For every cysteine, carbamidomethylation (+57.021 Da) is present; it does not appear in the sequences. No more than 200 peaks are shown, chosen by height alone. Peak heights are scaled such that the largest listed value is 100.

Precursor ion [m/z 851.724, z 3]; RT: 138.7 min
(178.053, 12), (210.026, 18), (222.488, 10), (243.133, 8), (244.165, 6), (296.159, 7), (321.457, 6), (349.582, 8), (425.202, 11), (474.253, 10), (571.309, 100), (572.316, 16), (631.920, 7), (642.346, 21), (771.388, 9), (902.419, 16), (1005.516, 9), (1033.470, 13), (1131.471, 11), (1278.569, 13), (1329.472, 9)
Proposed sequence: DWDKVEEASAFLEMMEAPPTEK, probable
PTMs: none
Chemical formula: C112H169N25O39S2
Calculated mass: 2552.1451 Da
Cleavages seen: 6 of 21
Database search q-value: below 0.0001
From protein: Large ribosomal subunit protein bL21m (LtaPh_1407700, A0A640KH80)
Organism: Leishmania tarentolae
Precursor neutral mass: 2552.150 Da
Residues the ladder does not order: D1-F11, L12-E13, P19-K22
Peaks accounted for: 474.253 (y4) | 571.309 (y5) | 642.346 (y6) | 771.388 (y7) | 1033.470 (y9) | 1278.569 (b11) | 243.133 (int. LE) | 296.159 (int. PPT) | 425.202 (int. PPTE) | 572.316 (y5+i)

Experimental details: Species in the dataset: Leishmania tarentolae and Trypanosoma cruzi cruzi. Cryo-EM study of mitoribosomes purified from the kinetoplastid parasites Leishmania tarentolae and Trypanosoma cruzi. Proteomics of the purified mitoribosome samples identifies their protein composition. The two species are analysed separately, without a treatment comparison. Proteins were subjected to digestion with trypsin. Note that the instrument was Q Exactive.